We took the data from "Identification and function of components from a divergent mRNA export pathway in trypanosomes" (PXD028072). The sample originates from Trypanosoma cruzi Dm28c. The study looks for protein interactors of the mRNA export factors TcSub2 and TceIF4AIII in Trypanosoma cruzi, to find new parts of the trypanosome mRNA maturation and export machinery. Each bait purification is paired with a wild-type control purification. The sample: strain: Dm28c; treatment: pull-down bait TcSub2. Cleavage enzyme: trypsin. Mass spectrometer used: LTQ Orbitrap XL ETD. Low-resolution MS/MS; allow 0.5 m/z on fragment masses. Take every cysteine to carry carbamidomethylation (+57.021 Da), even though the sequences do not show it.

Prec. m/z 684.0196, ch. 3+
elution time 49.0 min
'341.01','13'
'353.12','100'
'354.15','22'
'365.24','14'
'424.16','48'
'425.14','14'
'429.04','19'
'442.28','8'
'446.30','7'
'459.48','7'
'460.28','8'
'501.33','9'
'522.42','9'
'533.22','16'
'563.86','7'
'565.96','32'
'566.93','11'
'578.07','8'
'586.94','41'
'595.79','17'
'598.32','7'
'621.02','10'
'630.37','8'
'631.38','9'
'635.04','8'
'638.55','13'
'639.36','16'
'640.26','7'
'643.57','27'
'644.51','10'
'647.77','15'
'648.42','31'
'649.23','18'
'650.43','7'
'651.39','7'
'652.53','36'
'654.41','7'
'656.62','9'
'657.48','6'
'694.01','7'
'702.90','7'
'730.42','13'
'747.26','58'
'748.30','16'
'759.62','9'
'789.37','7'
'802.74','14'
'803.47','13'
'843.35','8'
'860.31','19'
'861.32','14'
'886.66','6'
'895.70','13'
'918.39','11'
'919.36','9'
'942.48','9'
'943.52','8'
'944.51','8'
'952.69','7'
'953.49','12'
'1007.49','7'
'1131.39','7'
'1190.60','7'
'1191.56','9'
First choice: KIEENNTLTFIVDSNANK - 99%
Modified residues: none
Formula: C88H144N24O32
Calculated mass: 2049.0378 Da
Precursor error: -0.4 ppm
Backbone bonds with an ion: 8 of 17
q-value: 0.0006
Precursor neutral mass: 2049.037 Da
Interpreted peaks: 353.12 is b3-H2O, 747.26 is y7, 586.94 is b10-H2O(2+), 652.53 is b11(2+), 648.42 is y6, 860.31 is y8, 595.79 is b10(2+), 748.30 is y7 13C, 533.22 is y5, 802.74 is b14(2+), 895.70 is b16(2+), 942.48 is b8, 522.42 is b9(2+), 759.62 is b13(2+), 843.35 is y8-NH3, 1190.60 is b10, 446.30 is y4, 1007.49 is y9